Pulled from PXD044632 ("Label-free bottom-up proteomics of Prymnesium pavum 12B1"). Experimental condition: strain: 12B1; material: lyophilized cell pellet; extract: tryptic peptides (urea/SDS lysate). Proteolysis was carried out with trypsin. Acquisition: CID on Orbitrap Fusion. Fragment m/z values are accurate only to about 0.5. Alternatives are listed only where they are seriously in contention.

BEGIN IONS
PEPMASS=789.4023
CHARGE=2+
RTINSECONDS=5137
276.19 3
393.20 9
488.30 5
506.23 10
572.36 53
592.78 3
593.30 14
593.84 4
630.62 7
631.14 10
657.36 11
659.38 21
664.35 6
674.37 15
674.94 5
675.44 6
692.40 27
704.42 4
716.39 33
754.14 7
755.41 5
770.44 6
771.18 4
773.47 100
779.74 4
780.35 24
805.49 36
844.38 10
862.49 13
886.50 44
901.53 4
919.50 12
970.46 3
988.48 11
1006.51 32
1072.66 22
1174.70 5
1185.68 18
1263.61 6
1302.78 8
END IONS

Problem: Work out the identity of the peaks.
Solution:
y2	276.19
b3	393.20
b4-H2O	488.30
b4	506.23
y5	572.36
y11^2	593.30
y12^2	657.36
y6	659.38
a5	664.35
b5-H2O	674.37
b5	692.40
y7	716.39
y8-H2O	755.41
y8	773.47
parent-H2O^2	780.35
b6	805.49
b7-H2O	844.38
b7	862.49
y9	886.50
b8-H2O	901.53
b8	919.50
b9-H2O	988.48
b9	1006.51
y10	1072.66
b11	1174.70
y11	1185.68
b12	1302.78

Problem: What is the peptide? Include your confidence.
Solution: TYQLWLGGSPAQTR [99%]